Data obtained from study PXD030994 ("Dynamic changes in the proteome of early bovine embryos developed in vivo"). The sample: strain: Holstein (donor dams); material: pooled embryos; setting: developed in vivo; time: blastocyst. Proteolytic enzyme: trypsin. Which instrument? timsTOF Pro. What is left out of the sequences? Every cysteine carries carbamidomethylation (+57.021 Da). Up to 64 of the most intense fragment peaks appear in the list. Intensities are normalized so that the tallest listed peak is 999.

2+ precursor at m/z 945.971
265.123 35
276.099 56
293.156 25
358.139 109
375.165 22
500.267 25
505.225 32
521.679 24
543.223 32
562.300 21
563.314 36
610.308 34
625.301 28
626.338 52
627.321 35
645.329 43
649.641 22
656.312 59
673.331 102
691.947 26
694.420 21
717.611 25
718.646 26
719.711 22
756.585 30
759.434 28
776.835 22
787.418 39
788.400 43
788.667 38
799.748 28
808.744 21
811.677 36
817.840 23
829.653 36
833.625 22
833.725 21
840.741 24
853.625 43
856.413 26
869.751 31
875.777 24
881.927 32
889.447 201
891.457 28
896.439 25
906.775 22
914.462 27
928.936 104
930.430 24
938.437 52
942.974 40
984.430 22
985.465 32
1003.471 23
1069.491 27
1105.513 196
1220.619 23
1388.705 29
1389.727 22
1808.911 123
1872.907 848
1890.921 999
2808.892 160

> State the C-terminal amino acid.
Residue: arginine (R).

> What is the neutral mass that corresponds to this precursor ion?
1889.927 Da. Working: subtract the proton mass 1.00728 from the m/z, then multiply by 2.

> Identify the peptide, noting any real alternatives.
QM[+15.9949]VQGLLSETYLEAHR 0.99

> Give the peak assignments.
b2 276.10, b3-NH3 358.14, b3 375.17, b5-NH3 543.22, a6 645.33, b6-NH3 656.31, b6 673.33, y6 788.40, b8-NH3 856.41, y15 2+ 881.93, y7 889.45, b9-NH3 985.47, y9 1105.51, y12 1388.71, precursor 1890.92

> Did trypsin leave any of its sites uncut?
Missed cleavages: none.

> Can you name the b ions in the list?
b2, b3 and b6.